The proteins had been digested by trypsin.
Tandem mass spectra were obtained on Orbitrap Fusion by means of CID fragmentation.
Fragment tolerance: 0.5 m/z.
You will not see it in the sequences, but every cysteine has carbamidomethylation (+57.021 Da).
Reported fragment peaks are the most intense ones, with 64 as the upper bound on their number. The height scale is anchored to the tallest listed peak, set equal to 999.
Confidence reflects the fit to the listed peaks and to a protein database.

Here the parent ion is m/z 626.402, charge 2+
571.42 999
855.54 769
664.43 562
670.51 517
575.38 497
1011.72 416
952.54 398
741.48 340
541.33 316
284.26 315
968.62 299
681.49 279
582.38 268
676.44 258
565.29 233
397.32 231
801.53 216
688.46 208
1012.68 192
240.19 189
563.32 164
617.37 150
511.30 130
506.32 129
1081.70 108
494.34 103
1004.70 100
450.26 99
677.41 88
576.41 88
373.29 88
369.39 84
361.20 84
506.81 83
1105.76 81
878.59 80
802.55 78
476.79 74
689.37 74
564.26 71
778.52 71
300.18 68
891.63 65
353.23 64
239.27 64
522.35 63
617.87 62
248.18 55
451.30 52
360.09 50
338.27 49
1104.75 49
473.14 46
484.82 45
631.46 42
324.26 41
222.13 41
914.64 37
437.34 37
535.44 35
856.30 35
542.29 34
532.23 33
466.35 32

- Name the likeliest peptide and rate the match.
  GLLLNAVPILTK (prob. 0.99)

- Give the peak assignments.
  248.18,y2
284.26,b3
361.20,y3
369.39,a4
397.32,b4
484.82,y9(2+)
494.34,b5-17
511.30,b5
541.33,y10(2+)
565.29,b6-17
571.42,y5
582.38,b6
617.37,prec-18(2+)
664.43,b7-17
670.51,y6
681.49,b7
741.48,y7
778.52,b8
855.54,y8
891.63,b9
968.62,y9
1004.70,b10
1081.70,y10
1105.76,b11

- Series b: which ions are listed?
  b3, b4, b5, b6, b7, b8, b9, b10 and b11.

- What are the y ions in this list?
  y2, y3, y5, y6, y7, y8, y9 and y10.

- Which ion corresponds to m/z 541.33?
  That peak, m/z 541.33, is y10(2+): the last 10 residues (LLNAVPILTK), charge 2+.

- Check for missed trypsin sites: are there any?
  No site was missed.